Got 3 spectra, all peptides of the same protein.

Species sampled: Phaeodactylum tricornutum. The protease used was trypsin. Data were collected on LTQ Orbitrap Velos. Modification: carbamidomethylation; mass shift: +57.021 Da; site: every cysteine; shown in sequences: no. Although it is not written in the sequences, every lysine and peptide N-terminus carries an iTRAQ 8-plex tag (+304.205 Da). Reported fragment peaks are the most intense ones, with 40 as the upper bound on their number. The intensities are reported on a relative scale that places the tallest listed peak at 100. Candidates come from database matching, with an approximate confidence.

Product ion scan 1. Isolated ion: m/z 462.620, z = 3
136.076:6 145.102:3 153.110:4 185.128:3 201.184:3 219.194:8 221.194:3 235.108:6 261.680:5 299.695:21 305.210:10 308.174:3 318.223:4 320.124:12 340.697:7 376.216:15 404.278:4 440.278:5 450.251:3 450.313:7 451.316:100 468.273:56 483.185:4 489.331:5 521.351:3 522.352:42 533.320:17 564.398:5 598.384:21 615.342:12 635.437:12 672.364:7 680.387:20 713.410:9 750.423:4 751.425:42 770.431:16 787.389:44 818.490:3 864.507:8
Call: VQ(+0.98)FALAK
Probability: 99%
Matched peaks:
  451.316 y1
  751.425 b4
  522.352 y2
  680.387 b3
  533.320 b2
  635.437 y3
  305.210 cleaved tag
  864.507 b5
  261.680 y2 2+
  404.278 b1
  318.223 y3 2+
  185.128 internal-AL

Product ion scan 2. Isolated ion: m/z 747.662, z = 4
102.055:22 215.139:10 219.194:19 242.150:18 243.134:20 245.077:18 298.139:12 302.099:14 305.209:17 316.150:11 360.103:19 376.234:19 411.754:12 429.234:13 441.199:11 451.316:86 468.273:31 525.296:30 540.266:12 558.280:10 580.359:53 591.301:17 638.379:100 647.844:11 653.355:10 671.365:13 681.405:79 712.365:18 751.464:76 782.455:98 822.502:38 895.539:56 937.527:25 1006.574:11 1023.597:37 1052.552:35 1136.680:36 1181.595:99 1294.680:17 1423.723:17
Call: YGLLADDELELDTVLQLTTQ(+0.98)K
Probability: 99%
Matched peaks:
  638.379 b3
  1181.595 b8
  782.455 y4
  451.316 y1
  681.405 y3
  751.464 b4
  895.539 y5
  580.359 y2
  822.502 b5
  1023.597 y6
  1136.680 y7
  1052.552 b7
  468.273 b1
  525.296 b2
  937.527 b6
  102.055 imm E
  243.134 internal-EL
  360.103 internal-DDE
  242.150 internal-LQ
  245.077 internal-DE
  1423.723 b10
  305.209 cleaved tag
  1294.680 b9
  302.099 internal-ADD
  429.234 internal-LDTV
  298.139 internal-DTV-H2O
  1006.574 y6-NH3
  316.150 internal-DTV
  215.139 internal-LT

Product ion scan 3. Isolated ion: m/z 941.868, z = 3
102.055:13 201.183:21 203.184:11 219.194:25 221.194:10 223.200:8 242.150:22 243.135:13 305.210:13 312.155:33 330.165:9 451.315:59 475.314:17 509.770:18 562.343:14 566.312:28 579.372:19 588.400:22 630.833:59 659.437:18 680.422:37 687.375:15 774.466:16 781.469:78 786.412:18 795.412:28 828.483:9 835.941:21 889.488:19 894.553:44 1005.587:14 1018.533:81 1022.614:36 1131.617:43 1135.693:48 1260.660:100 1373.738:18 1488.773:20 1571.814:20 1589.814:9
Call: GLLADDELELDTVLQLTTQK
Probability: 99%
Matched peaks:
  1260.660 b9
  1018.533 b7
  781.469 y4
  451.315 y1
  1135.693 y7
  894.553 y5
  1131.617 b8
  680.422 y3
  1022.614 y6
  312.155 internal-LDT-H2O
  242.150 internal-LQ
  588.400 b3
  1488.773 b11
  1571.814 b12-H2O
  579.372 y2
  889.488 b6
  1373.738 b10
  659.437 b4
  475.314 b2
  774.466 b5
  562.343 y2-NH3
  1005.587 y6-NH3
  102.055 imm E
  305.210 cleaved tag
  243.135 internal-EL
  1589.814 b12
  330.165 internal-LDT

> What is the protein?
Small ribosomal subunit protein uS4 N-terminal domain-containing protein (PTTT1_LOCUS29513, A0A8J9X856).

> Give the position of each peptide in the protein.
VQFALAK (37-43), YGLLADDELELDTVLQLTTQK (75-95), GLLADDELELDTVLQLTTQK (76-95).

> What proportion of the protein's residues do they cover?
They cover 28 of 167 residues (17%).